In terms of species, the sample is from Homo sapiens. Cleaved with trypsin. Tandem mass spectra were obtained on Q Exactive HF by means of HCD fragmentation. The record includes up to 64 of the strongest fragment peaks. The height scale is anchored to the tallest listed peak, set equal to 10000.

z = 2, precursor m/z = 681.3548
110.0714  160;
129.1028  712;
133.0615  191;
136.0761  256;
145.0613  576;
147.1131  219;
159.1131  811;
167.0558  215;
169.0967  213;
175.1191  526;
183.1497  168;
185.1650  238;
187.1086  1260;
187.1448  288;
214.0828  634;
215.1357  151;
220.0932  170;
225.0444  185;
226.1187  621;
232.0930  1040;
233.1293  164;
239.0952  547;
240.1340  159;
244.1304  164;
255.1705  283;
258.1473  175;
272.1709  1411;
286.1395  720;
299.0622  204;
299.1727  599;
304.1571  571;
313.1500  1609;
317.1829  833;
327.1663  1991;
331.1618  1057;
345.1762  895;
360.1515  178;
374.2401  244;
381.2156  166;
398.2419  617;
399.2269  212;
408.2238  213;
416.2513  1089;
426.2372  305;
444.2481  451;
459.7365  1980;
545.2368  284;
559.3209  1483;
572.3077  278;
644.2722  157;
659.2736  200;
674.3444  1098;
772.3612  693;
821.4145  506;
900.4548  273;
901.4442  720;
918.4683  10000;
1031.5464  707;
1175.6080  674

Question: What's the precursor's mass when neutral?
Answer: The m/z less the proton mass (1.00728), all multiplied by 2, is 1360.695 Da.

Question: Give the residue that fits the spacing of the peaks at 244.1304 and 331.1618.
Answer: The spacing of 87.0314 matches serine (S), whose residue mass is 87.0320.

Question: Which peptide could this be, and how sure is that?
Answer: VSGSLPFDGQNLK
Estimated probability: 0.99

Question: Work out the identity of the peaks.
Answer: 129.1028 (y1-H2O) | 145.0613 (SG internal) | 147.1131 (y1) | 159.1131 (a2) | 169.0967 (b2-H2O) | 187.1086 (b2) | 214.0828 (SGS-H2O internal) | 226.1187 (b3-H2O) | 232.0930 (SGS internal) | 240.1340 (GSL-H2O internal) | 244.1304 (b3) | 258.1473 (GSL internal) | 313.1500 (b4-H2O) | 331.1618 (b4) | 345.1762 (SGSL internal) | 374.2401 (y3) | 416.2513 (a5) | 426.2372 (b5-H2O) | 444.2481 (b5) | 459.7365 (y8++) | 545.2368 (PFDGQ internal) | 559.3209 (y5) | 674.3444 (y6) | 821.4145 (y7) | 900.4548 (y8-H2O) | 901.4442 (y8-NH3) | 918.4683 (y8) | 1031.5464 (y9) | 1175.6080 (y11)

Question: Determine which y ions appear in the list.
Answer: y1, y3, y5, y6, y7, y8, y9 and y11.